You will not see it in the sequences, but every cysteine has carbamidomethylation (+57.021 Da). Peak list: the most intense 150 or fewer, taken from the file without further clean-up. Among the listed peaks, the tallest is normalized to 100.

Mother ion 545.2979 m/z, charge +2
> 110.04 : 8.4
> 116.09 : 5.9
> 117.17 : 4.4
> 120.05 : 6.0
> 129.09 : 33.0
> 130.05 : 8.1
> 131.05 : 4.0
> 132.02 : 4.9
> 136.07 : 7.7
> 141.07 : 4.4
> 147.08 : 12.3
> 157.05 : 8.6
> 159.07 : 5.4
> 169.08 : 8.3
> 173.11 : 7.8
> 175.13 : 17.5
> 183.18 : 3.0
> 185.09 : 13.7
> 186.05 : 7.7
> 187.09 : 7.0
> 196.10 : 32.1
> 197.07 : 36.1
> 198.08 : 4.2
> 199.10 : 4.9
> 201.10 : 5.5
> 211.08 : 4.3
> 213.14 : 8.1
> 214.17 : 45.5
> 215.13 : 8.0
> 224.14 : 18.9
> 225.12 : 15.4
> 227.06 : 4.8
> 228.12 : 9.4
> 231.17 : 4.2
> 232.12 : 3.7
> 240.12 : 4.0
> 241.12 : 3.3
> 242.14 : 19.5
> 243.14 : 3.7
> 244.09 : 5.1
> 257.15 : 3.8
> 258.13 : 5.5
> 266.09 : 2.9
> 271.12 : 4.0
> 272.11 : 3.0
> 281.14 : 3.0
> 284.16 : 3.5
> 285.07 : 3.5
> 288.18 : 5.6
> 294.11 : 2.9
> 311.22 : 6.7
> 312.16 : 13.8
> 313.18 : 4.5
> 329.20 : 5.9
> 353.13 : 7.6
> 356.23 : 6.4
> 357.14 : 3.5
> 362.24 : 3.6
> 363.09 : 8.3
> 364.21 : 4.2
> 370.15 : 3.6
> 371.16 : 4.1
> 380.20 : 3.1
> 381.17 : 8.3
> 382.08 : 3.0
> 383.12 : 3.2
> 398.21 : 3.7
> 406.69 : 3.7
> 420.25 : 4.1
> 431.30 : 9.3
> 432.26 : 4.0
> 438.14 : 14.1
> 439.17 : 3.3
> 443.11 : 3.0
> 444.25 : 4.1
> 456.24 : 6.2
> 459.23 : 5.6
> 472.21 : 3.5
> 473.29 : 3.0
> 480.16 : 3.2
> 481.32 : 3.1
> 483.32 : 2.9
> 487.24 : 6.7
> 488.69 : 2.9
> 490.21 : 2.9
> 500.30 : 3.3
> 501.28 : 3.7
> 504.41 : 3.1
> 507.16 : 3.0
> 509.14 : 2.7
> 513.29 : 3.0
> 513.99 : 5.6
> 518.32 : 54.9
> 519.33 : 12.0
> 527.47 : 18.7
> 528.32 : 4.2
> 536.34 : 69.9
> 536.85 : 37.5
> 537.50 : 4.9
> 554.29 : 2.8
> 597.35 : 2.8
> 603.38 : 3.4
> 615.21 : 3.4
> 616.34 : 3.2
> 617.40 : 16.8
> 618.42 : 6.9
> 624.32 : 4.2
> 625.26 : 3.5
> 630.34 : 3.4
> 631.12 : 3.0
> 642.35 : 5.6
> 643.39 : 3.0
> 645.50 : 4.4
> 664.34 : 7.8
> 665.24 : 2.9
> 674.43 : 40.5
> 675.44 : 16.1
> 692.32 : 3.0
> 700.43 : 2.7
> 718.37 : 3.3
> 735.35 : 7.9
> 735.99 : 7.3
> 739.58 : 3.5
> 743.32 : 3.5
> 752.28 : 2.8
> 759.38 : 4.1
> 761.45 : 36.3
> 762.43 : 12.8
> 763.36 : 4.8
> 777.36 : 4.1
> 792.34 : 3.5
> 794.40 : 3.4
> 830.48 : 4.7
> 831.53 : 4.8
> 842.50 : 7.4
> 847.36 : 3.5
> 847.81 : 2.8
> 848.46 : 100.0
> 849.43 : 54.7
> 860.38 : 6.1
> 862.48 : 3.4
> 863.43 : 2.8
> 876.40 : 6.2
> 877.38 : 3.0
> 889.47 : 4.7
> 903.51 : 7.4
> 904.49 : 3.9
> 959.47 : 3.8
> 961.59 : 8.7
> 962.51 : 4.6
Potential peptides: {"QLSSGVSE[+14.0157]IR": 0.90}
Modified residues: methylation on E8 | Elemental formula: C45H80N14O17 | Precursor error: -1.2 ppm | Intensity explained: 47% | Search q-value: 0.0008 | Order taken from the database: none
Peak labels: 157.05 (y_1-H2O) | 175.13 (y_1) | 214.17 (a_2) | 224.14 (b_2-H2O) | 242.14 (b_2) | 288.18 (y_2) | 311.22 (b_3-H2O) | 312.16 (b_3-NH3) | 329.20 (b_3) | 381.17 (y_7^2) | 398.21 (b_4-H2O) | 431.30 (y_3) | 456.24 (b_5-NH3) | 518.32 (y_4) | 519.33 (y_4 iso1) | 536.34 (p-H2O^2) | 554.29 (b_6-H2O) | 617.40 (y_5) | 618.42 (y_5 iso1) | 642.35 (b_7-NH3) | 643.39 (b_7-NH3 iso1) | 674.43 (y_6) | 675.44 (y_6 iso1) | 761.45 (y_7) | 762.43 (y_7 iso1) | 830.48 (y_8-H2O) | 848.46 (y_8) | 849.43 (y_8 iso1) | 961.59 (y_9) | 962.51 (y_9 iso1)

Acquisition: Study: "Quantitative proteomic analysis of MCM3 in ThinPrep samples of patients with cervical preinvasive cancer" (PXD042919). Biological source: Homo sapiens. Experimental condition: material: cervical cytology cells (ThinPrep liquid-based sample); method: Orbitrap Fusion, DDA. The digestion used trypsin. The fragment scans are low resolution (about ±0.5 m/z).